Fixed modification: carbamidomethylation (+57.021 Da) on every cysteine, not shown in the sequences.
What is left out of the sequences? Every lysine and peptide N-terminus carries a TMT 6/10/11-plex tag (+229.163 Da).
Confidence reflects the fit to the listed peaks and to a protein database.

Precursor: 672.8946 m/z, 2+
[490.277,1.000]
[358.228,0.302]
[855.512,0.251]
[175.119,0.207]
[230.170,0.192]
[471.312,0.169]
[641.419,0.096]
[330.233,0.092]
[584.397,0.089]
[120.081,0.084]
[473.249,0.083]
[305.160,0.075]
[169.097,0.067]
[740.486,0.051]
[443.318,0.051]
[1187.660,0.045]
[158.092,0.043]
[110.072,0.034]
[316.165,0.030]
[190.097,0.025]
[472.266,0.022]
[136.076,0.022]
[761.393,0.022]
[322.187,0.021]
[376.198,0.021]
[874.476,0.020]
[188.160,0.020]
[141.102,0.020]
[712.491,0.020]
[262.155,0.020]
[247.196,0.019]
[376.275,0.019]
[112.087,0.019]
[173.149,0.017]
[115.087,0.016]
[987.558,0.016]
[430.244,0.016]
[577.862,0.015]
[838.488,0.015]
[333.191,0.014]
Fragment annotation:
175.12	y1
322.19	y2
490.28	y4
761.39	y7
874.48	y8
987.56	y9
358.23	b1
471.31	b2
584.40	b3
641.42	b4
740.49	b5
855.51	b6
158.09	y1-NH3
305.16	y2-NH3
376.20	y3-NH3
472.27	y4-H2O
473.25	y4-NH3
838.49	b6-NH3
330.23	a1
443.32	a2
712.49	a5
141.10	internal PA-CO
169.10	internal PA
316.17	internal PAF
112.09	Imm-R-NH3
120.08	Imm-F
230.17	tag ion
Proposed peptide: QILGVDPAFR - 0.99
Molecular formula: C59[13C]4H102N15[15N]O16
Calculated monoisotopic mass: 1343.7764 Da
Precursor error: -1.3 ppm
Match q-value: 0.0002
Measured neutral mass: 1343.775 Da

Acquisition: Taxon: Staphylococcus aureus. Two-dimensional thermal proteome profiling (temperature and ticagrelor concentration) was used to find proteins whose stability or abundance changes when Staphylococcus aureus lysate or live cells are exposed to the antiplatelet drug ticagrelor. This was part of a study of drug combinations in Gram-positive bacteria, where ticagrelor synergised with cationic antibiotics. The sample: tmt mix: ticagrelor doses and temperatures (2D thermal proteome profiling). The proteins had been digested by trypsin. These spectra were measured on Q Exactive.